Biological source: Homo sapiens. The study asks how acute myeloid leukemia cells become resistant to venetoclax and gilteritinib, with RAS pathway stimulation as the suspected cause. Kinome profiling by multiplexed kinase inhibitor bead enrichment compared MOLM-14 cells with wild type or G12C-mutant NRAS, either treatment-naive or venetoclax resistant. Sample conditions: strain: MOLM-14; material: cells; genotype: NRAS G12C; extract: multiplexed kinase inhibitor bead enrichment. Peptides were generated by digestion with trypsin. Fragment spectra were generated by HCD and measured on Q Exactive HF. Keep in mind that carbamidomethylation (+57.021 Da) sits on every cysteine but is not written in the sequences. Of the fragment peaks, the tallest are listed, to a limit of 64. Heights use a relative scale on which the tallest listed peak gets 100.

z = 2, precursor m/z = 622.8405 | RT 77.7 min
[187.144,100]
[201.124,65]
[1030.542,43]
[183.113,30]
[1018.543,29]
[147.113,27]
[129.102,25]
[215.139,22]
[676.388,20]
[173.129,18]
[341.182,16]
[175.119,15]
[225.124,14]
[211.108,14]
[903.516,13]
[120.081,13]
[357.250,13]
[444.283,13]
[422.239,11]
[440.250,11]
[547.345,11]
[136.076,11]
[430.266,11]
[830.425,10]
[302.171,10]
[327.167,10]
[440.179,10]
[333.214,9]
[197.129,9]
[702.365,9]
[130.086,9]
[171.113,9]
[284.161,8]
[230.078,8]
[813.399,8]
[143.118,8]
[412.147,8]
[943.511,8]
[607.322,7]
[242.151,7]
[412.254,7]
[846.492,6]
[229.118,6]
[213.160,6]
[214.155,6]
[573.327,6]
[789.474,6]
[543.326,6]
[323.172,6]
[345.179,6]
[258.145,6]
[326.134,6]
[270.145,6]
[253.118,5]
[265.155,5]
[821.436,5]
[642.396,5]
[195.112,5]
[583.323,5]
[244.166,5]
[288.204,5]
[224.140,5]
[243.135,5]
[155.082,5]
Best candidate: TISLQEESPLK (confident)
Modifications: none
Chemical formula: C54H93N13O20
Intensity explained: 39%
Observed mass: 1243.666 Da
Peptide ends: one end was not made by the enzyme
Residues the ladder does not order: T1-I2, P9-L10
Explained peaks: 147.113: y1; 357.250: y3; 444.283: y4; 573.327: y5; 702.365: y6; 830.425: y7; 943.511: y8; 1030.542: y9; 215.139: b2; 302.171: b3; 129.102: y1-H2O; 130.086: y1-NH3; 813.399: y7-NH3; 197.129: b2-H2O; 284.161: b3-H2O; 187.144: a2